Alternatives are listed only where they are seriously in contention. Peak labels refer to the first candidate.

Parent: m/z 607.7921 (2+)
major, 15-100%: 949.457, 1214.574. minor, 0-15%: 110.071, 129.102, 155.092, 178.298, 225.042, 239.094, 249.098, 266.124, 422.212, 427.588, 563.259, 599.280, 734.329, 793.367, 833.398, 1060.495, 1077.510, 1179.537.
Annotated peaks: 949.457 -> y9 | 266.124 -> b2 | 129.102 -> y1-H2O | 249.098 -> b2-NH3 | 599.280 -> precursor-NH3 2+ | 1214.574 -> precursor | 110.071 -> H immonium
Proposed peptide: QHSSGQENTVK (60%)

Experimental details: Sample origin: Homo sapiens. Conditions of this sample: strain: Jurkat T cells with Raji B cells; material: cell lysate; extract: Strep-Tactin affinity purification of PD-1 complexes. Enzyme used for proteolysis: trypsin. Instrument | Orbitrap Fusion Lumos. Peaks come from MaxQuant's processed lists, in which most multiply charged fragments are given as 1+.